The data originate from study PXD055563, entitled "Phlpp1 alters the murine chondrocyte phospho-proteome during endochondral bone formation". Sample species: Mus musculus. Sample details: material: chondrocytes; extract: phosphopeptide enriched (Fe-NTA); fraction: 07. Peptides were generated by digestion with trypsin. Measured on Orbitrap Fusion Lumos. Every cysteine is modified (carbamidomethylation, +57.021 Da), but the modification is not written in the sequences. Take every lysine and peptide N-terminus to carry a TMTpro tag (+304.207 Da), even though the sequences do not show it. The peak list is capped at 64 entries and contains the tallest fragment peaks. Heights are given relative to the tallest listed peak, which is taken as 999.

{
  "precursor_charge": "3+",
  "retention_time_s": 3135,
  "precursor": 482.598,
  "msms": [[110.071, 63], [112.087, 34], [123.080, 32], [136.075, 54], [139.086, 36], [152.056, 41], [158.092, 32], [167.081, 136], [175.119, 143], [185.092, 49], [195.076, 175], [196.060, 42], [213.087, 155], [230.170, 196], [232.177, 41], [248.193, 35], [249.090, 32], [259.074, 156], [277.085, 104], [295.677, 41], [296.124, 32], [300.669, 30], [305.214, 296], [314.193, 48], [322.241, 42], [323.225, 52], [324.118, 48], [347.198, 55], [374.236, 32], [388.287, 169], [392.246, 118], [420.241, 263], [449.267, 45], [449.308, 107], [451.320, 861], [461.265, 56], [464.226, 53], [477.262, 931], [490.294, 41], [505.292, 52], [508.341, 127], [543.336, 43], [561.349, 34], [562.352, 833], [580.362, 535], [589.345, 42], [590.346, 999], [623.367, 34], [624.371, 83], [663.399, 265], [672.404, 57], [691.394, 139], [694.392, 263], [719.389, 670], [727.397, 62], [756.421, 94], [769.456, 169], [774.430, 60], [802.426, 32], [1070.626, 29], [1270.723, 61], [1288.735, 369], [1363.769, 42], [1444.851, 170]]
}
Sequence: DGLEM(ox)EK (near certain)
PTMs: oxidation on M5; Share of listed intensity explained: 63%; Bonds covered: 6 of 6; Residues the ladder does not order: none
Peak assignments:
mz,ion
249.090,int. EM(ox)-28
259.074,int. EM(ox)-18
277.085,int. EM(ox)
305.214,intact tag
392.246,a(1)
420.241,b(1)
449.267,a(2)
451.320,y(1)
461.265,precursor-64(3+)
477.262,b(2)
562.352,a(3)
580.362,y(2)
590.346,b(3)
663.399,y(3)-64
691.394,a(4)
719.389,b(4)
727.397,y(3)
802.426,b(5)-64